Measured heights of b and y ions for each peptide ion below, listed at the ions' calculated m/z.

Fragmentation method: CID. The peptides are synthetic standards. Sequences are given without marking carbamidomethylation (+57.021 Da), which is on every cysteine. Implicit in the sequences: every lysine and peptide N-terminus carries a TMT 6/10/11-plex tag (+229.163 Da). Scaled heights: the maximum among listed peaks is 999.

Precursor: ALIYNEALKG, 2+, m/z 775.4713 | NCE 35
301.2073	270	b1
414.2914	509	b2
433.2972	190	y2
527.3754	490	b3
546.3813	160	y3
617.4184	300	y4
690.4388	200	b4
737.9553	999	b9²⁺
746.4610	160	y5
804.4817	140	b5
860.5039	300	y6
933.5243	260	b6
1004.5614	200	b7
1023.5672	689	y7
1117.6455	180	b8
1136.6512	300	y8
1249.7354	190	y9

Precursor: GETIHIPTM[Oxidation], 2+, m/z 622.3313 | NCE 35
267.1009	40	y2
364.1537	539	y3
384.2161	70	b5²⁺
416.2343	10	b2
440.7581	50	b6²⁺
477.2378	90	y4
489.2845	20	b7²⁺
517.2819	20	b3
539.8083	70	b8²⁺
630.3660	40	b4
767.4249	230	b5
880.5090	999	b6

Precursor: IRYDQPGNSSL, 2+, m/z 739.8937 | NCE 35
343.2543	20	b1
453.2558	60	b5²⁺
499.3554	30	b2
501.7821	40	b6²⁺
530.2928	20	b7²⁺
574.2831	300	y6
587.3143	170	b8²⁺
630.8303	260	b9²⁺
662.4187	20	b3
674.3464	160	b10²⁺
702.3417	170	y7
777.4457	999	b4
905.5042	410	b5
1059.5785	40	b7
1136.5331	40	y10
1173.6213	40	b8
1260.6534	10	b9

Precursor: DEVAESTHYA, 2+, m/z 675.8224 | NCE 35
253.1183	20	y2
345.1971	50	b1
390.1772	60	y3
474.2397	30	b2
491.2249	20	y4
549.7669	999	b8²⁺
573.3082	60	b3
578.2569	70	y5
631.2985	579	b9²⁺
644.3453	260	b4
707.2995	10	y6
773.3879	160	b5
778.3366	20	y7
860.4199	70	b6
877.4050	20	y8
961.4676	340	b7
1006.4476	30	y9
1098.5265	40	b8

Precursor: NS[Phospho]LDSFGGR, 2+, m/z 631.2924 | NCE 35
232.1404	10	y2
289.1619	40	y3
344.2131	90	b1
376.1903	220	y7²⁺
436.2303	70	y4
511.2115	80	b2
523.2623	999	y5
624.2955	20	b3
638.2892	80	y6
739.3225	390	b4
751.3734	400	y7
826.3546	40	b5
918.3717	40	y8
973.4230	20	b6
1030.4445	20	b7
1087.4658	80	b8

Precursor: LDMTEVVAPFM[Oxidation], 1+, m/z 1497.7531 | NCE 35
458.2812	50	b2
589.3217	30	b3
690.3694	50	b4
819.4120	320	b5
918.4804	440	b6
1017.5488	649	b7
1040.4791	70	y9
1088.5859	999	b8
1185.6387	20	b9
1332.7070	70	b10

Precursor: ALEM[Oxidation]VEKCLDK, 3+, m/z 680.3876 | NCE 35
301.2073	112	b1
302.6970	11	y3²⁺
376.2757	819	y1
414.2914	112	b2
491.3027	123	y2
543.3340	191	b3
561.3413	651	y5²⁺
604.3867	101	y3
625.8625	191	y6²⁺
638.3728	112	b7²⁺
690.3694	34	b4
718.3881	135	b8²⁺
748.9145	123	y8²⁺
764.4174	146	y4
774.9301	146	b9²⁺
789.4378	56	b5
813.4358	79	y9²⁺
832.4436	999	b10²⁺
869.9778	157	y10²⁺
918.4804	123	b6
1121.6753	22	y5

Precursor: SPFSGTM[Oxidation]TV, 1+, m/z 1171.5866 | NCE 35
561.3234	270	b3
611.2705	40	y6
648.3555	290	b4
705.3769	200	b5
758.3389	10	y7
806.4246	539	b6
855.3917	999	y8
953.4600	310	b7
1054.5077	390	b8